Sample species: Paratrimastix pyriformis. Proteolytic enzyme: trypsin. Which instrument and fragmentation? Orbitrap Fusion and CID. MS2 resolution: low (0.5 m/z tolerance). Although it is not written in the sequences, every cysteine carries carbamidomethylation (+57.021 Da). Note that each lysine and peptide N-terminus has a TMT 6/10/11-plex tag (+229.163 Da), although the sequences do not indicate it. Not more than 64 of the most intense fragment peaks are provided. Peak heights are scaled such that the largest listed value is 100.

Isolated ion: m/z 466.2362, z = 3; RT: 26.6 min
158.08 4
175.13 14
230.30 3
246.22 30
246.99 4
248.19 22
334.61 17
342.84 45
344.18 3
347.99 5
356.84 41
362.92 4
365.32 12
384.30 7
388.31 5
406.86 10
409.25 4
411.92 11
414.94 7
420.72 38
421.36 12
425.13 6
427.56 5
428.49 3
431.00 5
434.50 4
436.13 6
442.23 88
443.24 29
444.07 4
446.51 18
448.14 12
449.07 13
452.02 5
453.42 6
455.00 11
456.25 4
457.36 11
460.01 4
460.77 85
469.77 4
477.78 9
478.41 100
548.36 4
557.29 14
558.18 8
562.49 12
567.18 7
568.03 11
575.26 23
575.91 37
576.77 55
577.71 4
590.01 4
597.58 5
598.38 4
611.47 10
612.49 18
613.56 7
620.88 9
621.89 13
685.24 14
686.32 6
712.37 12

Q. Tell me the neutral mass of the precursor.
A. 1395.687 Da, from (m/z − 1.00728) × 3.

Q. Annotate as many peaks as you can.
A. y1 +R at 175.13, y4 +PAV at 442.23, y5 +D at 557.29, y6 +Q at 685.24, b3 +GCQ at 575.26, b4 +H at 712.37, b4 2+ at 356.84, b5 2+ +Q at 420.72, b6 2+ +D at 478.41, b8 2+ +PA at 562.49, y1-NH3 at 158.08, y7 2+ or b5-H2O 2+ at 411.92, y4 isotope at 443.24, y6 isotope at 686.32

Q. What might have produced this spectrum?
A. GCQHQDPAVR
Est. probability: 98%